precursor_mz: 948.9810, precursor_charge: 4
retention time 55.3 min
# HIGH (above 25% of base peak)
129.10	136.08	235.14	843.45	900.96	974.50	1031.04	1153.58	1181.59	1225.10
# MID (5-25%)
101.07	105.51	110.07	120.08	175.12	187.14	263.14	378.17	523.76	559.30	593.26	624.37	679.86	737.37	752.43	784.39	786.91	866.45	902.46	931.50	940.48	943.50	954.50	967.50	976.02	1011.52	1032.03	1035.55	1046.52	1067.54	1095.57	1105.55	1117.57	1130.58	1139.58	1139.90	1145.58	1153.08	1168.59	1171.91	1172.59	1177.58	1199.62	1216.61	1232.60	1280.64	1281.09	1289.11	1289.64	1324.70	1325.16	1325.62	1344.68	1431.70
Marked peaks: 175.12 is y1 +R | 679.86 is y12^2 | 737.37 is y13^2 +D | 786.91 is y14^2 +V | 843.45 is y15^2 +I | 900.96 is y16^2 +D | 974.50 is y17^2 +F | 1031.04 is y18^2 +L | 1095.57 is y19^2 +E | 1153.08 is y20^2 +D | 1181.59 is y21^2 +G | 1225.10 is y22^2 +S | 1289.11 is y23^2 +Q | 1067.54 is y29^3 | 1105.55 is y30^3 +N | 1177.58 is y32^3 +DT | 263.14 is b2 +VY | 378.17 is b3 +D | 593.26 is b5 +TN | 931.50 is b8 +PLK | 1046.52 is b9 +D | 523.76 is b9^2 | 1145.58 is b10 +V | 1216.61 is b11 +A | 1344.68 is b12 +Q | 1431.70 is b13 +S | 1172.59 is y21-18^2 | 1280.64 is y23-17^2 | 1199.62 is b11-17 | 235.14 is a2 | 624.37 is int(PLKDVA) | 101.07 is Q immonium | 120.08 is F immonium | 136.08 is Y immonium | 1153.58 is y20^2 iso1
Sequences that fit: {"VYDTNPLKDVAQSGDELFDIVDELNQVTGQGTRR": 0.90}
Modifications: none
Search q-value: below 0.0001
Protein match: Ribosomal RNA small subunit methyltransferase A (rsmA, B2UR67)
Protein positions: 268-301
Precursor neutral mass: 3791.895 Da

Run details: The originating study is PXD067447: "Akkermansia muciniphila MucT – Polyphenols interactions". This sample is of Akkermansia muciniphila ATCC BAA-835 origin. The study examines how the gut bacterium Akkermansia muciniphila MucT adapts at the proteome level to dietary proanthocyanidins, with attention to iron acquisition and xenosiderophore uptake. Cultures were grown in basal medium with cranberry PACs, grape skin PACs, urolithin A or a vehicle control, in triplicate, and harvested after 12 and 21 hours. Experimental condition: strain: MucT (ATCC BAA-835); material: cells; medium: basal medium; treatment: vehicle control; time: 21 h. The peptides result from digestion with trypsin. The fragmentation method was HCD, and the measurements were made on Orbitrap Exploris 480.